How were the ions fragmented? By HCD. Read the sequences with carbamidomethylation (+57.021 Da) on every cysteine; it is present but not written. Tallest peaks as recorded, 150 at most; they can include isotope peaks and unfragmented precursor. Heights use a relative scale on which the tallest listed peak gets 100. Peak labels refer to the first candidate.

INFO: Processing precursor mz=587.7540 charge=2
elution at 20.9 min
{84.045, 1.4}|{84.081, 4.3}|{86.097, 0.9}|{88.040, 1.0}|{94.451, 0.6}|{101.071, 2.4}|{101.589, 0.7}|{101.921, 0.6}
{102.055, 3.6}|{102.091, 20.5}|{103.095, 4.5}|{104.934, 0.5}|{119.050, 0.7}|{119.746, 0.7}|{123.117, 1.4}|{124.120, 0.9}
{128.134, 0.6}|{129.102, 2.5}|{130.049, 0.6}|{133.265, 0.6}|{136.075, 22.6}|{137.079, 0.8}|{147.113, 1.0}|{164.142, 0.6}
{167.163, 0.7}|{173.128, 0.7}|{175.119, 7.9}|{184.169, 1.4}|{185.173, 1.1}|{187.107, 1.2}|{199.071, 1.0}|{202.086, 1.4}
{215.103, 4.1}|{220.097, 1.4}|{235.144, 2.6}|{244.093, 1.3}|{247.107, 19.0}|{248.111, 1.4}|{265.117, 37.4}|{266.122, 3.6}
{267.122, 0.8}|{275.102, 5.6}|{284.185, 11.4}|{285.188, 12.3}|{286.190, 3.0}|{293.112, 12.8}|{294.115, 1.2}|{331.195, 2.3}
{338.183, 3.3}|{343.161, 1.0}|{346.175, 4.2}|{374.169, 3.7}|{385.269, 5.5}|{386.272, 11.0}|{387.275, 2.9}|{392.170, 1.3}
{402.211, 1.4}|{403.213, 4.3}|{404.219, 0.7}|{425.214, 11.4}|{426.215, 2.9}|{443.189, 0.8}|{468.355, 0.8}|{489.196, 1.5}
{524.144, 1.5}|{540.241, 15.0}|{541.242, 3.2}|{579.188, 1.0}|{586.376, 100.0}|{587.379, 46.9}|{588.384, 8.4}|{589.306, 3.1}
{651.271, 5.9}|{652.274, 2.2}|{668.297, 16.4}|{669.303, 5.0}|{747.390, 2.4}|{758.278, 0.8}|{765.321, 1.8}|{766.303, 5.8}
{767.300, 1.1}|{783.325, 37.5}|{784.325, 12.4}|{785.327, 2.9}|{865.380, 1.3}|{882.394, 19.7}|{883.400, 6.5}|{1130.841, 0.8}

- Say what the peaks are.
  175.119 y1, 338.183 y2, 425.214 y3, 540.241 y4, 668.297 y5, 783.325 y6, 392.170 y6²⁺, 882.394 y7, 293.112 b2, 651.271 y5-NH3, 765.321 y6-H2O, 766.303 y6-NH3, 275.102 b2-H2O, 374.169 b3-H2O, 489.196 b4-H2O, 102.055 a1, 265.117 a2, 187.107 int VD-CO, 215.103 int VD, 244.093 int DQ, 343.161 int VDQ, 84.045 immonium E-H2O, 88.040 immonium D, 101.071 immonium Q, 136.075 immonium Y, 137.079 immonium Y iso1, 266.122 a2 iso1, 294.115 b2 iso1, 426.215 y3 iso1, 541.242 y4 iso1, 652.274 y5-NH3 iso1, 669.303 y5 iso1, 767.300 y6-NH3 iso1, 784.325 y6 iso1, 785.327 y6 iso2, 883.400 y7 iso1

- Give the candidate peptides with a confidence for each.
  EYVDQDSYR
ID confidence: 99%
Other contenders: none found

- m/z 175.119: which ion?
  m/z 175.119, ion y1, the last residue (R), charge 1+.

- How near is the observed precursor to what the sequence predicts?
  Against the calculated m/z of 587.7542, the error is -0.3 ppm.

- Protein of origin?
  AT-rich interactive domain-containing protein 2 (ARID2, Q68CP9), residues 393 to 401.